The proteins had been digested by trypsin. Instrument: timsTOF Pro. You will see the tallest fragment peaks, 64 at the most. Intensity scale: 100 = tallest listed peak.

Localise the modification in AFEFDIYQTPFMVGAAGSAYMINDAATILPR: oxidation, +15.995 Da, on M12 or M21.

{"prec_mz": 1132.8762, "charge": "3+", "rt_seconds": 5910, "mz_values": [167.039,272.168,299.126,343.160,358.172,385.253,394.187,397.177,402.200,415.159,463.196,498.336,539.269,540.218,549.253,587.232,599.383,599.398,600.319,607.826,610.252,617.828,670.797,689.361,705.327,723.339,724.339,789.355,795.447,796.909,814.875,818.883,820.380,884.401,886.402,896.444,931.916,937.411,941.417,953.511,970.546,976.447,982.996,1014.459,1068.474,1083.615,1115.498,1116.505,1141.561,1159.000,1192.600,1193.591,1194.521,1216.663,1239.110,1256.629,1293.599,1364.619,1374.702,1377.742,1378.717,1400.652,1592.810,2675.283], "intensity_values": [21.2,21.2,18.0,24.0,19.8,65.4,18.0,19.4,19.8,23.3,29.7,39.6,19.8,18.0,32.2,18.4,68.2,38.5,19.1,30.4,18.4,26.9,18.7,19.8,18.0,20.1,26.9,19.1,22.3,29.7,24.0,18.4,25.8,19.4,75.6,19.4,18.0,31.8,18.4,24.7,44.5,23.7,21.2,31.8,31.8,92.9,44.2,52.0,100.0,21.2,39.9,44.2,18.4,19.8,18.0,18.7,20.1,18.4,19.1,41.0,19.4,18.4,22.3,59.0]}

ion(s): y11 2+ at 607.826, y15 2+ at 796.909 and y12 at 1377.742 | fits: M12 | does not fit: M21. Site assignment: M12 (AFEFDIYQTPFM(+15.99)VGAAGSAYMINDAATILPR).

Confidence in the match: 98%
Marked peaks: y2 +PR = 272.168, y3 +L = 385.253, y4 +I = 498.336, y5 +T = 599.383, y9 = 970.546, y10 +I = 1083.615, y11 2+ +M = 607.826, y12 +Y = 1377.742, y12 2+ = 689.361, y15 +GSA = 1592.810, y15 2+ = 796.909, y18 2+ +GAA = 896.444, y22 2+ = 1141.561, b5 = 610.252, b6 +I = 723.339, b7 +Y = 886.402, b8 +Q = 1014.459, b9 +T = 1115.498, y9-NH3 = 953.511, b6-H2O = 705.327, IND internal = 343.160, b9 M+1 = 1116.505